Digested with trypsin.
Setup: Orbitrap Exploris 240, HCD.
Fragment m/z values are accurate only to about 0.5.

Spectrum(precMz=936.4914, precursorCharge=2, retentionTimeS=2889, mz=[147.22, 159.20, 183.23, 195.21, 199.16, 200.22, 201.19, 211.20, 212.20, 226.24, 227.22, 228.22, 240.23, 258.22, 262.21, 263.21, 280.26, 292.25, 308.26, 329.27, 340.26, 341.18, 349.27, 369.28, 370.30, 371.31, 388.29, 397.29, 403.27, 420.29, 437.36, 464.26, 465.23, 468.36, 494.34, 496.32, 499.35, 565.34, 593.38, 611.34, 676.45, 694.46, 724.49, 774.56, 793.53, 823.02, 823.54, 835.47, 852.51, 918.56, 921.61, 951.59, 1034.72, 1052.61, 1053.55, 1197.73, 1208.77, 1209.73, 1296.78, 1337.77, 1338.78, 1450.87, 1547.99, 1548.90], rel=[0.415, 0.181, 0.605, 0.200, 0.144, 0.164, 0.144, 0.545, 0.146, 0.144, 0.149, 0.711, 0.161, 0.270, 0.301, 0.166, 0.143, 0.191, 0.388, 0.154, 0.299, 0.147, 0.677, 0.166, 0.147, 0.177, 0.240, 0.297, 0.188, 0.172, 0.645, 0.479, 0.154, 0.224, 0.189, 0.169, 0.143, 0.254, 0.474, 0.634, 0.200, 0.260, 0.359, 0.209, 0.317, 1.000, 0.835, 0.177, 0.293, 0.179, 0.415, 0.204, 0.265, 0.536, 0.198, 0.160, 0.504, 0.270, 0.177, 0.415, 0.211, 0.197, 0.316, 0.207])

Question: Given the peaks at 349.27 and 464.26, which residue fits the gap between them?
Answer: A gap of 114.99 fits aspartate (D), residue mass 115.03.

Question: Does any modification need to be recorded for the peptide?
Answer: No, there is none to report.

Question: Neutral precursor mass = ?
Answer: Using (m/z − 1.00728) × 2, the mass is 1870.968 Da.

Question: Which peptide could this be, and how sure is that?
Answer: INPPLEGVTVQIFDSDK (99%)

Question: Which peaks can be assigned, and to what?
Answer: 147.22 = y_1, 200.22 = a_2, 211.20 = b_2-NH3, 228.22 = b_2, 262.21 = y_2, 308.26 = b_3-NH3, 349.27 = y_3, 464.26 = y_4, 465.23 = y_4 isotope, 593.38 = y_5-H2O, 611.34 = y_5, 724.49 = y_6, 774.56 = y_14^2, 823.02 = y_15^2, 835.47 = y_7-NH3, 852.51 = y_7, 921.61 = b_9, 951.59 = y_8, 1052.61 = y_9, 1053.55 = y_9 isotope, 1208.77 = y_11, 1209.73 = y_11 isotope, 1337.77 = y_12, 1338.78 = y_12 isotope, 1450.87 = y_13, 1547.99 = y_14, 1548.90 = y_14 isotope

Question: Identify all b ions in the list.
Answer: b2 and b9.